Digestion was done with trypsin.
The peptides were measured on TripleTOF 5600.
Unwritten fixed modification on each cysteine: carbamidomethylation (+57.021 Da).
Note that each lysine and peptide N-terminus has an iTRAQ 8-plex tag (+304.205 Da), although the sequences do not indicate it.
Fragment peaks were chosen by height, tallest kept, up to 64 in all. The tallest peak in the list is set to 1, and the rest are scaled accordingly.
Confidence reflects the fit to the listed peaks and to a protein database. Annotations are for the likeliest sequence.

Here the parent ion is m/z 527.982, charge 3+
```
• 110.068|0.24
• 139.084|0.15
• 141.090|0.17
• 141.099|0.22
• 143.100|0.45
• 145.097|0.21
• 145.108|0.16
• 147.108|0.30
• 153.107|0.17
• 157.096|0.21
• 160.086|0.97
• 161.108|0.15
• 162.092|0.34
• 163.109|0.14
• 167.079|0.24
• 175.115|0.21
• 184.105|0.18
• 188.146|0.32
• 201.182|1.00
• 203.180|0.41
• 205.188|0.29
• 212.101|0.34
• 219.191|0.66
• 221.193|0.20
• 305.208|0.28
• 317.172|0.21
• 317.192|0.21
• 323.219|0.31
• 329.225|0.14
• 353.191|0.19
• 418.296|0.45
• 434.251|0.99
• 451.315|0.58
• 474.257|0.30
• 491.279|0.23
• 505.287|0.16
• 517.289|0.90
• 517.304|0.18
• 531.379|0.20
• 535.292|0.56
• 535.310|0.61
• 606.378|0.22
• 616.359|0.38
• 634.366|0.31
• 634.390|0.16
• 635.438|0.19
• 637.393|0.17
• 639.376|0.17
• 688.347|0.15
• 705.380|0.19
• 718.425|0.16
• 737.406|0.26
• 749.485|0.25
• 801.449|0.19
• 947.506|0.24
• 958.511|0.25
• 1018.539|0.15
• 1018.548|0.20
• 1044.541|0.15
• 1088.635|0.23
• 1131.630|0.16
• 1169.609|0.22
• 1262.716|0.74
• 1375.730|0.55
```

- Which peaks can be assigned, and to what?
  451.32 -> y1, 635.44 -> y3, 434.25 -> b1, 705.38 -> b3, 353.19 -> b3 2+, 947.51 -> b5, 474.26 -> b5 2+, 1018.55 -> b6, 1131.63 -> b7, 688.35 -> b3-NH3, 801.45 -> b4-NH3

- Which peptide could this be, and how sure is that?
  1. ERDIEALK (confidence 0.90)

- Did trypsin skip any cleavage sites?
  1, on the C-terminal side of R2.

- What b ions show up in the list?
  b1, b3, b5, b6 and b7.